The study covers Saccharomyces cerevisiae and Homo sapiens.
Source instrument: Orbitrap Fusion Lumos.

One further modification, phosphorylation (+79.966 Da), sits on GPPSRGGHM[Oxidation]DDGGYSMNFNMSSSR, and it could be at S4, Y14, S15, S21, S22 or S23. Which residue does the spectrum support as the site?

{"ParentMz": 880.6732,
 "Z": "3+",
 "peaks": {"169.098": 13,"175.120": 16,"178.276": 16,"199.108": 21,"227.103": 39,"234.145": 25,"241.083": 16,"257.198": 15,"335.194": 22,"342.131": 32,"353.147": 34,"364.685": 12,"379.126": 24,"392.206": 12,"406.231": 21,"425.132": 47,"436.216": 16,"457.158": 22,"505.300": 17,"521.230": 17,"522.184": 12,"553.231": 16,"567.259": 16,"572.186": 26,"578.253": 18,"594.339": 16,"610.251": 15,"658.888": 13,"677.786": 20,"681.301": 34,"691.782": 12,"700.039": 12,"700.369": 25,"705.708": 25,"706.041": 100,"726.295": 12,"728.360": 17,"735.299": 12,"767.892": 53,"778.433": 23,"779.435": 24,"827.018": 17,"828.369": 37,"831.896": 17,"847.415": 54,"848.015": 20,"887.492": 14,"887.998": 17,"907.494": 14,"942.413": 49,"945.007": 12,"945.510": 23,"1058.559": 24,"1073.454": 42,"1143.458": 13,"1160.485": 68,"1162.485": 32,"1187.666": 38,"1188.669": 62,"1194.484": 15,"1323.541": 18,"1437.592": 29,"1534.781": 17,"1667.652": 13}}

The modification sits at S4, so the peptide is GPPS[Phospho]RGGHM[Oxidation]DDGGYSMNFNMSSSR. The signal assigned to y11 at 1323.541, y13 at 1437.592 and y15 at 1667.652 is compatible with S4 and not with Y14. Agreement with y10 at 1160.485, y11 at 1323.541 and y13 at 1437.592 is found for S4 but not for S15. Judged by y8 at 942.413, y9 at 1073.454 and y10 at 1160.485, the fit is to S4 and not to S21.

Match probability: 0.99
Fragment annotation: 175.120 y1 | 364.685 b8-H3PO4++ | 436.216 y4 | 457.158 int(GHM[Oxidation]D) | 553.231 b11-H3PO4++ | 567.259 y5 | 610.251 b13-H3PO4++ | 681.301 y6 | 691.782 b14-H3PO4++ | 728.360 b8-H3PO4 | 735.299 b15-H3PO4++ | 828.369 y7 | 848.015 prec-H3PO4+++ | 942.413 y8 | 1073.454 y9 | 1143.458 y10-NH3 | 1160.485 y10 | 1194.484 y22-H3PO4++ | 1323.541 y11 | 1437.592 y13 | 1667.652 y15